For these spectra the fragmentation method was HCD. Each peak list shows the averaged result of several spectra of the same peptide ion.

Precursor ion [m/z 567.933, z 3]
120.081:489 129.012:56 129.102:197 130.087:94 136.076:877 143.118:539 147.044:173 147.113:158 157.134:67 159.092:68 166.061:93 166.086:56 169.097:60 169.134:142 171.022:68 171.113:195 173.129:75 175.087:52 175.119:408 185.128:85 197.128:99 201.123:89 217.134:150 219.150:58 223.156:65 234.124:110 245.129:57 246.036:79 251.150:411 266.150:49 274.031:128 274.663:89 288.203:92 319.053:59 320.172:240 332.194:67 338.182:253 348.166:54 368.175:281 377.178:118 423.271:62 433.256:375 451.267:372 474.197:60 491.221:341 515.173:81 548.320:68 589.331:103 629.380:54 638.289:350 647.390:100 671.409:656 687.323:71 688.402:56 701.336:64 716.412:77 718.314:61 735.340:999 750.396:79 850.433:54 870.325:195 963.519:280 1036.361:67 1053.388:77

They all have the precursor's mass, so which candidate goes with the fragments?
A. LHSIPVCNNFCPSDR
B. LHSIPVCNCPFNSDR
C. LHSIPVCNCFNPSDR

Option: B; peptide: LHSIPVCNCPFNSDR.

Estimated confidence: 99%
Peak assignments:
120.081	imm F
169.134	internal PV-CO
173.129	internal SI-CO
175.119	y1
197.128	internal PV
201.123	internal SI
217.134	b4-H2O^2
223.156	a2
245.129	internal PF
251.150	b2
274.663	b5^2
320.172	b3-H2O
338.182	b3
368.175	y6^2
377.178	y3
423.271	a4
433.256	b4-H2O
451.267	b4
474.197	y4-NH3
491.221	y4
548.320	b5
629.380	b6-H2O
638.289	y5
647.390	b6
718.314	y6-NH3
735.340	y6
750.396	b7